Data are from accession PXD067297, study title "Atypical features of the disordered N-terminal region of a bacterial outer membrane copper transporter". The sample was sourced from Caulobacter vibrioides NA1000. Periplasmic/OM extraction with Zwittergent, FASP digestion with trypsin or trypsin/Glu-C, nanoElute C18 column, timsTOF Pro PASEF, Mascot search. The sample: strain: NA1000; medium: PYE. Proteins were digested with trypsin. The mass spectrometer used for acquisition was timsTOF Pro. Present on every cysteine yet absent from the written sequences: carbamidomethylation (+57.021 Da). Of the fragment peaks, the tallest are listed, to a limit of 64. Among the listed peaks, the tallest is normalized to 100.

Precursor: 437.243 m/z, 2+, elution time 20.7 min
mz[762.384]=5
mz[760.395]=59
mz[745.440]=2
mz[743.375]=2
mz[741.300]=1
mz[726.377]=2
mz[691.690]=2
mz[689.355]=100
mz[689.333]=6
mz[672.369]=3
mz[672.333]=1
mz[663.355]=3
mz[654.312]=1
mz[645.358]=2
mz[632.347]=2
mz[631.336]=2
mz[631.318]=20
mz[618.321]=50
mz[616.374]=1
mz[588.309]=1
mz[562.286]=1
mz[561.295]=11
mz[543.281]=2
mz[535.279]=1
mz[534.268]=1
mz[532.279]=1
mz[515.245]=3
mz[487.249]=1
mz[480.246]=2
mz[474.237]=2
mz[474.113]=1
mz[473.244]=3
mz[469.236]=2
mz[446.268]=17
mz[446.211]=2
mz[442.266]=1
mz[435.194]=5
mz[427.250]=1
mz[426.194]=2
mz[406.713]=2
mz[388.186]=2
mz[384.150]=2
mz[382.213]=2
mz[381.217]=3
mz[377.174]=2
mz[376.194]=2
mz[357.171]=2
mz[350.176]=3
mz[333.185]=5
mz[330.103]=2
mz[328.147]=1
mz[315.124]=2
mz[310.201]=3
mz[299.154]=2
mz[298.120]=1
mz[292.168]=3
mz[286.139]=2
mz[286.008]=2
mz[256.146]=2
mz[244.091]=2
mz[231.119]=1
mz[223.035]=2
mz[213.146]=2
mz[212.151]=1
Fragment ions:
m/z 689.355: y7
m/z 760.395: y8
m/z 618.321: y6
m/z 446.268: y4
m/z 561.295: y5
m/z 333.185: y3
m/z 244.091: internal-AGD
m/z 286.139: internal-GDL
m/z 743.375: y8-NH3
m/z 543.281: y5-H2O
m/z 672.333: y7-NH3
ID: LAAGDLSAR
Confidence: 99%
Bonds covered: 6 of 8 | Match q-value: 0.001 | Organism: Caulobacter vibrioides | Precursor neutral mass: 872.471 Da